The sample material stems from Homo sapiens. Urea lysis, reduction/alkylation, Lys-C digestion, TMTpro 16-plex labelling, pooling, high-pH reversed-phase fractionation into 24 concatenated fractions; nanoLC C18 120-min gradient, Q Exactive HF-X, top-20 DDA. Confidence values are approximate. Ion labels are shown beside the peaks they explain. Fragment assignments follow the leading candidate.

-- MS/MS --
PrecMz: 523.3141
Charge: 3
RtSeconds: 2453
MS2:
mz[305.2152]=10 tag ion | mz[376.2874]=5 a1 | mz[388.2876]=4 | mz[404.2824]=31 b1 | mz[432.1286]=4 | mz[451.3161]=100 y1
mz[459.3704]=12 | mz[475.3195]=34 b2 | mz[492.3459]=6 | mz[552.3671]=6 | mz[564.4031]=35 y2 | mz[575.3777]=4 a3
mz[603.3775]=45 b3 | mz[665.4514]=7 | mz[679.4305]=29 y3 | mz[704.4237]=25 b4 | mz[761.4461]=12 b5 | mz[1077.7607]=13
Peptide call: [TMTpro]-VAQTGQDLK[TMTpro]
Confidence: high, 99%
Modified residues: a TMTpro tag on the N-terminus and a TMTpro tag on K9; Precursor error: -1.4 ppm; Explained intensity: 87%; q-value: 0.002; Protein match: Translation initiation factor eIF2B subunit alpha (EIF2B1, Q14232); Protein positions: 259-267; Neutral mass: 1566.920 Da